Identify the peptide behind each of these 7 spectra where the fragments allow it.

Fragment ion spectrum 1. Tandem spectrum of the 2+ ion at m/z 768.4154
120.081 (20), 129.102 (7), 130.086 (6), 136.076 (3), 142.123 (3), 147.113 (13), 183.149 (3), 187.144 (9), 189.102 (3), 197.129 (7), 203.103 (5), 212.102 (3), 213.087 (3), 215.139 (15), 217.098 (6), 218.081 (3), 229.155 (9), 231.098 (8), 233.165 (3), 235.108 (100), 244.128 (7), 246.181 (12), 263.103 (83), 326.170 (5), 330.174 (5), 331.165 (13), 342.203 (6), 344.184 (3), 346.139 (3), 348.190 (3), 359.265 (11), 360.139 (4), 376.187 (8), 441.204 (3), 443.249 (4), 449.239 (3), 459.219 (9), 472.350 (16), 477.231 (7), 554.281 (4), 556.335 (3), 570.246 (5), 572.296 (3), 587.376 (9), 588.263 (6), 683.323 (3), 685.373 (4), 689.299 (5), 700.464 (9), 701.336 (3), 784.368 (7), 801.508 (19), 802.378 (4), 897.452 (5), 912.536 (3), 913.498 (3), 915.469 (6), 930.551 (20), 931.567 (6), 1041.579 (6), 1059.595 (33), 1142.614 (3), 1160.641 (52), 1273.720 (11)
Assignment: N[Deamidated]FLTEETLDLLVK
Estimated probability: 0.99
Mods: deamidation on N1
Order taken from the database: N1-F2
Assignments:
y1	147.113
y2	246.181
y3	359.265
y4	472.350
y5	587.376
y6	700.464
y7	801.508
y8	930.551
y9	1059.595
y10	1160.641
y11	1273.720
b2	263.103
b3	376.187
b4	477.231
y1-H2O	129.102
y1-NH3	130.086
y2-NH3	229.155
y8-H2O	912.536
y9-H2O	1041.579
b4-H2O	459.219
b5-H2O	588.263
a2	235.108
a3	348.190
a4	449.239
LT-CO internal	187.144
LT-H2O internal	197.129
TE-CO internal	203.103
TE-H2O internal	213.087
LT internal	215.139
TE internal	231.098
LTE-H2O internal	326.170
LDL internal	342.203
LTE internal	344.184
TEE internal	360.139
TLDL internal	443.249
imm F	120.081

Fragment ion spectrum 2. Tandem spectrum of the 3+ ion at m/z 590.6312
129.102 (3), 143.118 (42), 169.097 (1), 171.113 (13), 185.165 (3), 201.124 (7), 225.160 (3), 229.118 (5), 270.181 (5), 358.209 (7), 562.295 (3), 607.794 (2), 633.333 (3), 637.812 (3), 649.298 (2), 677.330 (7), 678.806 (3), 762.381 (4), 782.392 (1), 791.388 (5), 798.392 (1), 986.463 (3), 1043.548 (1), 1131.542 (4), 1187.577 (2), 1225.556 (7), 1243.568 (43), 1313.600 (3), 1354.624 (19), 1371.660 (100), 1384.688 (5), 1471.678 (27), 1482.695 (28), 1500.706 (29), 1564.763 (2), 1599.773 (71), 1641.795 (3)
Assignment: not identified

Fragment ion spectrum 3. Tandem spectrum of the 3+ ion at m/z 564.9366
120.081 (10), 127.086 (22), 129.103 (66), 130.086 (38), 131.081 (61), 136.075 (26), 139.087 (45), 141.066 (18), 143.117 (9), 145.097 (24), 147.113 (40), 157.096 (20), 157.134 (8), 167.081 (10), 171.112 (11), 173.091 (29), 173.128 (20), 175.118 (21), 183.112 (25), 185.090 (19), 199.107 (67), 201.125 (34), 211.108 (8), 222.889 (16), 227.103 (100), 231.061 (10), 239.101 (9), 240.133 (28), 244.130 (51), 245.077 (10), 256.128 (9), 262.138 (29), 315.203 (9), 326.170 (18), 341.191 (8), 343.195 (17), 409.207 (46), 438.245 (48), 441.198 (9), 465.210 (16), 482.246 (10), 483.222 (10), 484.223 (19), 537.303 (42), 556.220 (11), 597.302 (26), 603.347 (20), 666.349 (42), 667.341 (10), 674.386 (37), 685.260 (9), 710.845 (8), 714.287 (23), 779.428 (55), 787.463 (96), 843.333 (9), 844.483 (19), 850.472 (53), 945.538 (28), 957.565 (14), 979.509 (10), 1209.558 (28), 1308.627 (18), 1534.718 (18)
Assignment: [Carbamidomethyl]-TPEVDDEALEKFDK
Estimated probability: 0.65
Other candidates: TPE[Carbamidomethyl]VDDEALEKFDK (prob. 0.15); something unlisted (prob. 0.20)
Positional isomers that this scan does not fully resolve.
Taxon: Bos taurus
Assignments (best match):
y1	147.113
y2	262.138
y3	409.207
y4	537.303
y5	666.349
y6	779.428
y7	850.472
y8	979.509
y10	1209.558
y11	1308.627
y13	1534.718
b2	256.128
b6	714.287
b7	843.333
y1-H2O	129.103
y1-NH3	130.086
y2-H2O	244.130
a1	131.081
PEV internal	326.170
PEVD internal	441.198
PEVDD internal	556.220
imm F	120.081

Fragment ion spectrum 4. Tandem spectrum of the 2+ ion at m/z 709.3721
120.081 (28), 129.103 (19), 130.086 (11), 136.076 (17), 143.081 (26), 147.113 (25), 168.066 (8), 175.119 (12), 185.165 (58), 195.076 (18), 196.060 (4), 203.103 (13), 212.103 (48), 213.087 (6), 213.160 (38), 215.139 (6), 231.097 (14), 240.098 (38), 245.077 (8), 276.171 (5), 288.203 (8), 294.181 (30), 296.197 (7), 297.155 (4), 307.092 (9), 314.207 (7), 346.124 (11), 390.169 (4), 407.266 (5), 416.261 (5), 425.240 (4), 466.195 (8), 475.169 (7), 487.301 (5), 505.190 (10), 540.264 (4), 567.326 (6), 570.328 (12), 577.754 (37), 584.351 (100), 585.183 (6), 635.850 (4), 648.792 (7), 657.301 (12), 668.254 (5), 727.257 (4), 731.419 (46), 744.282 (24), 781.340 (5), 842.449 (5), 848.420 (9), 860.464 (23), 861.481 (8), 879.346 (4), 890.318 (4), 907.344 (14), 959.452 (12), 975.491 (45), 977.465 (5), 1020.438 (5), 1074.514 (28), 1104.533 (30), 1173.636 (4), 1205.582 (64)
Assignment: VLTEDEFPAQLR
Estimated probability: 0.99
Mods: none
Taxon: Verticillium dahliae
Order taken from the database: V1-L2
Assignments:
y1	175.119
y2	288.203
y3	416.261
y4	487.301
y5	584.351
y6	731.419
y7	860.464
y8	975.491
y9	1104.533
y10	1205.582
b2	213.160
b3	314.207
y5-NH3	567.326
y7-H2O	842.449
b3-H2O	296.197
b4-H2O	425.240
b5-H2O	540.264
a2	185.165
TE-CO internal	203.103
TE-H2O internal	213.087
LT internal	215.139
TE internal	231.097
ED internal	245.077
PAQ internal	297.155
TED internal	346.124
TEDE internal	475.169
imm F	120.081

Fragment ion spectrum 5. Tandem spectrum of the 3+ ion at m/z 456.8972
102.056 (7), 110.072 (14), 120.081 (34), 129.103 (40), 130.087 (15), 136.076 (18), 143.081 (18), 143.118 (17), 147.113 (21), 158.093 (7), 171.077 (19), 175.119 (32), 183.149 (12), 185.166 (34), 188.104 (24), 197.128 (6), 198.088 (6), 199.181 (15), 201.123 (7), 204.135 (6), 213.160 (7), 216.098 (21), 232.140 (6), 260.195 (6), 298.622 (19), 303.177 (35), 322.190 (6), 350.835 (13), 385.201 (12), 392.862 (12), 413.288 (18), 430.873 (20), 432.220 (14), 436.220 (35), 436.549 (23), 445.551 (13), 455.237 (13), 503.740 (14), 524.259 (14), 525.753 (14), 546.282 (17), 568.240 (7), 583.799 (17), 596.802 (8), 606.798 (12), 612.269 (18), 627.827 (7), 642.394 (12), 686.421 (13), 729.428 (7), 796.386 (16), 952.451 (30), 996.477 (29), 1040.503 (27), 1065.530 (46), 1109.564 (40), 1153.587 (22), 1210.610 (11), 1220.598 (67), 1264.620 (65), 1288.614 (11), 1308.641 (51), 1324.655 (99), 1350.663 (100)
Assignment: none found

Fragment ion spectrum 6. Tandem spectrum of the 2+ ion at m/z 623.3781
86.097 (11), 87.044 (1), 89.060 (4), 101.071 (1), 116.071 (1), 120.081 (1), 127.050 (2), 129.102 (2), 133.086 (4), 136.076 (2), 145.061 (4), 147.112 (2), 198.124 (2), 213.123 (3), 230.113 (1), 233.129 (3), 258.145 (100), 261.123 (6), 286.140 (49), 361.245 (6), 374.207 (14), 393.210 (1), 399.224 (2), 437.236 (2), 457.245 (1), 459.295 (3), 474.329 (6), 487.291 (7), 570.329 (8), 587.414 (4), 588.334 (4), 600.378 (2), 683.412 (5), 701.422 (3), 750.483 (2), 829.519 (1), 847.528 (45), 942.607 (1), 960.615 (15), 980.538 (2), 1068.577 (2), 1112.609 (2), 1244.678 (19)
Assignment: [Carbamidomethyl]-DLLPYLLTLK
Estimated probability: 0.65
Other candidates: D[Carbamidomethyl]LLPYLLTLK (prob. 0.05); something unlisted (prob. 0.30)
Positional isomers that this scan does not fully resolve.
Assignments (best match):
y1	147.112
y3	361.245
y4	474.329
y5	587.414
y6	750.483
y7	847.528
y8	960.615
b2	286.140
b3	399.224
y1-H2O	129.102
y7-H2O	829.519
y8-H2O	942.607
a1	145.061
a2	258.145
PY-CO internal	233.129
PY internal	261.123
LPY internal	374.207
LLPY internal	487.291
PYLLTL internal	701.422
imm L/I	86.097
imm Y	136.076

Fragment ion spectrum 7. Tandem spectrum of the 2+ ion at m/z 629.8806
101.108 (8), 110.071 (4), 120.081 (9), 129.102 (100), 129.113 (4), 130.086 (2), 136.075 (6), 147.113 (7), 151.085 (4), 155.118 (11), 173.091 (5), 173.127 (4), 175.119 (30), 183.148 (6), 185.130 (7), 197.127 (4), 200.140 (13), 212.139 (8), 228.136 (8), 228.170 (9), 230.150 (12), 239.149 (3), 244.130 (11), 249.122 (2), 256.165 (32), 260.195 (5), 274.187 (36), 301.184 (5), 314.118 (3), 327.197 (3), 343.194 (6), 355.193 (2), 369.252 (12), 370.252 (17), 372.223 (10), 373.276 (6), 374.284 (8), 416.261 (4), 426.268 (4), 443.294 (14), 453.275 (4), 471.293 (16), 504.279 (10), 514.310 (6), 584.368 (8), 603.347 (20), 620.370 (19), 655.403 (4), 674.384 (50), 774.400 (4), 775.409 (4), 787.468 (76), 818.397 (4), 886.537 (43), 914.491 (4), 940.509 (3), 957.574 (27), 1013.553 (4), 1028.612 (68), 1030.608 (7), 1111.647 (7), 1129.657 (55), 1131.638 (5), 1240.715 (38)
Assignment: KTAAVLAVTEVR as its M+1 isotope
Estimated probability: 0.99
Mods: none
Taxon: Verticillium dahliae
Order taken from the database: T9-E10
Assignments:
y1	175.119
y2	274.187
y4	504.279
y5	603.347
y6	674.384
y7	787.468
y8	886.537
y9	957.574
y10	1028.612
y11	1129.657
b2	230.150
b3	301.184
b4	372.223
b5	471.293
y11-H2O	1111.647
b2-H2O	212.139
a1	101.108
precursor-H2O^2	620.370
TA internal	173.091
LA internal	185.130
TAA internal	244.130
imm R	129.113

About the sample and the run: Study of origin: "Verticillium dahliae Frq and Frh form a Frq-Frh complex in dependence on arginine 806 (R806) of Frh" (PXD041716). Sample from Verticillium dahliae JR2. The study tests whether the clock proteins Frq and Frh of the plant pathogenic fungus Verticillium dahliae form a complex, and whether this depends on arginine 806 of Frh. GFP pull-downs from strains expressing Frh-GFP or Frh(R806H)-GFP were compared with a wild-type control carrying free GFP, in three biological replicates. The digest was prepared with trypsin. Data acquired on Q Exactive HF. These are deconvoluted peaks, so an ion of higher charge, the precursor included, can appear at its 1+ m/z.